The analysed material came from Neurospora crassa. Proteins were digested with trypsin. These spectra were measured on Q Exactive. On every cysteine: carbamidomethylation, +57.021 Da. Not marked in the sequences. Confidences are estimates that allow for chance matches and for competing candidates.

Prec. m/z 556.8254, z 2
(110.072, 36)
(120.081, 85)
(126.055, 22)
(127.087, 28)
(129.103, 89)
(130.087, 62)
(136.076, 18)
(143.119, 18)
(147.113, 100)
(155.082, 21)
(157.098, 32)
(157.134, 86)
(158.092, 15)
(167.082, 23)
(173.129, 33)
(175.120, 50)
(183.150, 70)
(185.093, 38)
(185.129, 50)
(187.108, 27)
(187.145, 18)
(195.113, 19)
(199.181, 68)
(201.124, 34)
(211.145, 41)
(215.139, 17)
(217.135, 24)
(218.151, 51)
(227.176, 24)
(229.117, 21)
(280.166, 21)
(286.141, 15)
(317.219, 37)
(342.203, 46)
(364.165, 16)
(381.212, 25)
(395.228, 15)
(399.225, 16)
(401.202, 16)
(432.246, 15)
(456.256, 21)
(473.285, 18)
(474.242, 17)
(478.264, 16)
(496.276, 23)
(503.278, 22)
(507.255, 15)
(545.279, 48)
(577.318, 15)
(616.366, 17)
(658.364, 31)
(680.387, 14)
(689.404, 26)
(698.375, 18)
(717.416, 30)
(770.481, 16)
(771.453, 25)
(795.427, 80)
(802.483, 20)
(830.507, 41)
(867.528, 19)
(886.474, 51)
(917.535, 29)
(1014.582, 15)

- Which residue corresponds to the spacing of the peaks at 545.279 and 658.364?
  A gap of 113.085 fits leucine or isoleucine (L/I), residue mass 113.084.

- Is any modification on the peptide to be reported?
  The answer is no.

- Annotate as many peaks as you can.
  175.120 y1, 474.242 y5, 545.279 y6, 658.364 y7, 771.453 y8, 886.474 y9, 227.176 b2, 342.203 b3, 158.092 y1-NH3, 199.181 a2

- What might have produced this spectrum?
  LIDLLAANGGR (high, 99%)

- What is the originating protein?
  Pre-mRNA-processing ATP-dependent RNA helicase prp-5 (prp-5, Q7SH33), residues 695 to 705.